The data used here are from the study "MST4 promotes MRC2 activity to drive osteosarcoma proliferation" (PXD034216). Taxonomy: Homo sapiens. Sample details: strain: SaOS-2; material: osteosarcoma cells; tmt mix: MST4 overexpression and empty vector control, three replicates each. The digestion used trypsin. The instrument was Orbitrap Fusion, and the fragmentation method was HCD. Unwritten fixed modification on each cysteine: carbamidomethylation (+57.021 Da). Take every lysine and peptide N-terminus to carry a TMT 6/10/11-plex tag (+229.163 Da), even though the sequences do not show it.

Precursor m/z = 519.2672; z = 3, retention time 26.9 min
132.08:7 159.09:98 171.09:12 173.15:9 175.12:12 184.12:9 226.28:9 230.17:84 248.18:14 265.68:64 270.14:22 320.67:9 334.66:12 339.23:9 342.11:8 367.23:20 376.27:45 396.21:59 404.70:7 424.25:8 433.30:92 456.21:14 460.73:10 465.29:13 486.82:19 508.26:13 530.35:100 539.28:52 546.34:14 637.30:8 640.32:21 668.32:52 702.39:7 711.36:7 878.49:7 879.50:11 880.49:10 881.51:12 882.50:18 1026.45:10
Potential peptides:
* HGDEWGDPGK - near certain, 99%
Mods: only the fixed ones
Chemical formula: C63[13C]8H104N16[15N]2O21
From protein: RING finger protein unkempt homolog (UNK, Q9C0B0)
Species: Homo sapiens
Residues the ladder does not order: none
Explained peaks: {"immonium W": 159.09, "b1(2+)": 184.12, "tag ion": 230.17, "y3(2+)": 265.68, "b3(2+)": 270.14, "b4(2+)": 334.66, "a1": 339.23, "b1": 367.23, "y1": 376.27, "b2": 424.25, "y2": 433.30, "b6(2+)": 456.21, "y3": 530.35, "b3": 539.28, "a4": 640.32, "b4": 668.32, "y5": 702.39, "b7": 1026.45}